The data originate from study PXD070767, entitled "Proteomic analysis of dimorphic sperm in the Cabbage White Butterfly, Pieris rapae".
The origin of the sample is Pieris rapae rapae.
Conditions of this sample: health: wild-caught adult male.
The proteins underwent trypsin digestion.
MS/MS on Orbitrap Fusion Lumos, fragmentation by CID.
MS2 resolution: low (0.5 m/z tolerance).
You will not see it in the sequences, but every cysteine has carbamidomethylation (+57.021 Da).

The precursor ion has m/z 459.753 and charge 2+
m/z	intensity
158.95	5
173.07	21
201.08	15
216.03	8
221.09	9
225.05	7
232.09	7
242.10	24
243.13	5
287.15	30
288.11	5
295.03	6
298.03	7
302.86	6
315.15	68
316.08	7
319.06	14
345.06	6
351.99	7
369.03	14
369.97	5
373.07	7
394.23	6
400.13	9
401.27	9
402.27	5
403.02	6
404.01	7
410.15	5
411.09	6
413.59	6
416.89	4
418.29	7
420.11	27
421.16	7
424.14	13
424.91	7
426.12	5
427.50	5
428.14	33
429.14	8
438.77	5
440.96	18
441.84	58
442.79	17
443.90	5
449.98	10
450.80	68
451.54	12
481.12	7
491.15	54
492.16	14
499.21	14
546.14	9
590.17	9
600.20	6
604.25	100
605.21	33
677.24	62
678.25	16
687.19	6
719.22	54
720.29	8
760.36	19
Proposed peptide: SAGVIATSGR (confident)
Matched intensity: 49%; Bonds covered: 7 of 9; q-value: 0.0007; Protein match: Uncharacterized protein (PMACD_LOCUS12394, A0A821VWA8); Location: 193-202
Fragment matches: b2 (158.95); b3 (216.03); y2 (232.09); b4 (315.15); y3 (319.06); a5 (400.13); y4-NH3 (403.02); b5-H2O (410.15); y4 (420.11); y4 13C (421.16); b5 (428.14); b5 13C (429.14); precursor-H2O^2 (450.80); b6-H2O (481.12); y5 (491.15); y5 13C (492.16); b6 (499.21); b7 (600.20); y6 (604.25); y6 13C (605.21); b8 (687.19); y8 (760.36)